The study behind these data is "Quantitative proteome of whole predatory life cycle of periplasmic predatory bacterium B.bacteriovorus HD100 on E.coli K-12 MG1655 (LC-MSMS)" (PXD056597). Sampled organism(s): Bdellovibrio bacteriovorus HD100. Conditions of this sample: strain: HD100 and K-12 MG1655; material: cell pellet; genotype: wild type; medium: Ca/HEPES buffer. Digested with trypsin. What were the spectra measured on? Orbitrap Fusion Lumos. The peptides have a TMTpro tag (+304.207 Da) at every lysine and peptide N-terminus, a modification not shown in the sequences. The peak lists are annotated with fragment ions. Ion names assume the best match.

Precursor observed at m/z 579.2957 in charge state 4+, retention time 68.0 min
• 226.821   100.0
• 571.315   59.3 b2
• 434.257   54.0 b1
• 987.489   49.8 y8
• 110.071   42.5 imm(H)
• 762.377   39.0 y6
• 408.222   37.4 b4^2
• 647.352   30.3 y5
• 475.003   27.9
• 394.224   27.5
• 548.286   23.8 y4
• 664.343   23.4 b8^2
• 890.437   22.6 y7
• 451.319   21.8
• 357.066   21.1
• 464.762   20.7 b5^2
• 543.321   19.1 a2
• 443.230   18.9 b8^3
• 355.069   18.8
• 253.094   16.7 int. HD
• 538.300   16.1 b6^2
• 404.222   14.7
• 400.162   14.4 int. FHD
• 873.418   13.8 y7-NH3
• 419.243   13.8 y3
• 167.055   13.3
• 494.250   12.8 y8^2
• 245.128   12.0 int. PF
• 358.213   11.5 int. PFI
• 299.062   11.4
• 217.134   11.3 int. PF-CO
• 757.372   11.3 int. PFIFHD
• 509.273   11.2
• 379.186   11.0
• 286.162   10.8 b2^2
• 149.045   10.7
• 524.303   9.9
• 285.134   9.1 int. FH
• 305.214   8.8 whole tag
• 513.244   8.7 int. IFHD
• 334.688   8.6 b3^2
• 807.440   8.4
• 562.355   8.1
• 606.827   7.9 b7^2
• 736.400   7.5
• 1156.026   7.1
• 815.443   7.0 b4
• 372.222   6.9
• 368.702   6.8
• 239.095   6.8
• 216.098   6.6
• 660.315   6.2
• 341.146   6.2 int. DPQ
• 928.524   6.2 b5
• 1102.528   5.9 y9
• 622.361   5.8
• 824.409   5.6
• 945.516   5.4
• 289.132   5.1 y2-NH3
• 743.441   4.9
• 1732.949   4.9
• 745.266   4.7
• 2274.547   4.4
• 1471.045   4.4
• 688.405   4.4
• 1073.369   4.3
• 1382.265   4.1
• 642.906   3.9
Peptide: EHPFIFHDPQDVELMR [secure]
Mods: only the fixed ones; Chemical formula: C99[13C]7H157N25[15N]2O29S; Monoisotopic mass: 2313.1537 Da; Precursor error: +0.0 ppm; Explained intensity: 61%; Protein: histidine kinase (Bd1571, Q6MMQ5); Protein's organism: Bdellovibrio bacteriovorus; Measured neutral mass: 2313.154 Da; Residues whose order the peaks leave open: L14-R16